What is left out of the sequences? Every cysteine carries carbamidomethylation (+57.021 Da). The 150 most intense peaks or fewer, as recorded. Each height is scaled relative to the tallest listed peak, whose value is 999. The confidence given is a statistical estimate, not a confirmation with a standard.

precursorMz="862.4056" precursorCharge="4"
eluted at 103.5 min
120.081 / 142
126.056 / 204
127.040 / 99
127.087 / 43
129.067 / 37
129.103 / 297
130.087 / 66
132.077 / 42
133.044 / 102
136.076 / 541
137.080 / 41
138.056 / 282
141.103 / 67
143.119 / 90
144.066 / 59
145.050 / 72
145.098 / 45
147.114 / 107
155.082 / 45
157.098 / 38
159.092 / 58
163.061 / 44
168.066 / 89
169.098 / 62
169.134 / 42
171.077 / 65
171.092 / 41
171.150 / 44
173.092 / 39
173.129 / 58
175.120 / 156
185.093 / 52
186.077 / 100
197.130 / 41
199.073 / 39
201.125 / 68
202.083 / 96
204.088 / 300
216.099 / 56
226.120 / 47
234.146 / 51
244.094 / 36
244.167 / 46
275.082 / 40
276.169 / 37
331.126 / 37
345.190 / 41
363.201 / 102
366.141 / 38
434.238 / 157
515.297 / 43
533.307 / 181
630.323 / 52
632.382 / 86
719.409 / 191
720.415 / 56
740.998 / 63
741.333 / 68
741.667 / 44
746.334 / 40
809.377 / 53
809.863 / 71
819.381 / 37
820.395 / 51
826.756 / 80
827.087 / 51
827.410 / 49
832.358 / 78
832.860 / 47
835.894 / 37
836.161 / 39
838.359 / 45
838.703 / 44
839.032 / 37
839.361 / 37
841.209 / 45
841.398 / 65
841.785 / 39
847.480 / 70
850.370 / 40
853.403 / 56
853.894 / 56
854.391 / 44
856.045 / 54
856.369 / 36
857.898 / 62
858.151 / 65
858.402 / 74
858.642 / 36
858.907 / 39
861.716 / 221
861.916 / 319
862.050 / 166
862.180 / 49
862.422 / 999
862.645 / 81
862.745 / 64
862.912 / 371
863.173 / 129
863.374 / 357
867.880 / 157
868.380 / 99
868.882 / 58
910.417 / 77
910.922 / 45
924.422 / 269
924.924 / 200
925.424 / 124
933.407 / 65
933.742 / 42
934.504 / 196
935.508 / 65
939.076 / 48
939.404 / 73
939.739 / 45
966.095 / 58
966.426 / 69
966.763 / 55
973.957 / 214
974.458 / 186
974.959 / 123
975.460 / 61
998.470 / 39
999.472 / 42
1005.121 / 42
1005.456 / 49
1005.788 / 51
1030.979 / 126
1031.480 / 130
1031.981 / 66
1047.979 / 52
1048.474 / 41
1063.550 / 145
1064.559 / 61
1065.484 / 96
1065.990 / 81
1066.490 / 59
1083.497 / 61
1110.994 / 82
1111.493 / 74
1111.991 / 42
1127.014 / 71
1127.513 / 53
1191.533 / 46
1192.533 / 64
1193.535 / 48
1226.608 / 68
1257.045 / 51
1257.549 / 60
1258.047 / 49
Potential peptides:
- RHLAVCTCPSGHN(+0.98)GDALVNCYESQSVVASTR [90%]
Precursor mass error: +10.8 ppm
Intensity explained: 41%
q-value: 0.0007
Organism: Bombyx mori
Measured neutral mass: 3445.593 Da
Residues whose order the peaks leave open: R1-C8, P9-N13, G14-D15, S23-Q24
Identified fragments: 136.076 -> Y immonium, 924.422 -> b17(2+), 973.957 -> b18(2+), 924.924 -> b17(2+) 13C, 934.504 -> y9, 719.409 -> y7, 974.458 -> b18(2+) 13C, 533.307 -> y5, 434.238 -> y4, 867.880 -> b16(2+), 175.120 -> y1, 1063.550 -> y10, 1031.480 -> b19(2+) 13C, 1030.979 -> b19(2+), 925.424 -> b17(2+) 13C2, 974.959 -> b18(2+) 13C2, 133.044 -> C(cam) immonium, 363.201 -> y3, 868.380 -> b16(2+) 13C, 632.382 -> y6, 1110.994 -> b20(2+), 832.358 -> b15(2+), 858.402 -> precursor-NH3(4+) 13C, 1111.493 -> b20(2+) 13C, 939.404 -> b25(3+) 13C, 1226.608 -> y11, 741.333 -> b20(3+) 13C, 1031.981 -> b19(2+) 13C2, 935.508 -> y9 13C, 858.151 -> precursor-NH3(4+), 1192.533 -> b21(2+), 740.998 -> b20(3+), 857.898 -> precursor-H2O(4+), 975.460 -> b18(2+) 13C3, 1064.559 -> y10 13C, 1257.549 -> b22(2+) 13C, 868.882 -> b16(2+) 13C2, 216.099 -> internal-SQ, 720.415 -> y7 13C, 185.093 -> internal-PS, 1257.045 -> b22(2+), 1005.788 -> b27(3+) 13C2, 1005.456 -> b27(3+) 13C, 1258.047 -> b22(2+) 13C2, 939.076 -> b25(3+), 832.860 -> b15(2+) 13C, 939.739 -> b25(3+) 13C2, 741.667 -> b20(3+) 13C2, 515.297 -> y5-H2O, 999.472 -> b8 13C, 1111.991 -> b20(2+) 13C2, 1005.121 -> b27(3+), 137.080 -> Y immonium 13C, 345.190 -> y3-H2O, 746.334 -> b13(2+), 275.082 -> internal-NC, 998.470 -> b8, 157.098 -> internal-PS-CO, 276.169 -> y2, 244.094 -> internal-GDA

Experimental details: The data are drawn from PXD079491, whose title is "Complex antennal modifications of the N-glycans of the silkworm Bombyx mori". Sample organism: Bombyx mori. Experimental condition: extract: HILIC glycopeptide enrichment, trypsin in-solution digest. Protein digestion was performed with trypsin. Fragmentation was carried out by HCD, with Q Exactive HF as the instrument.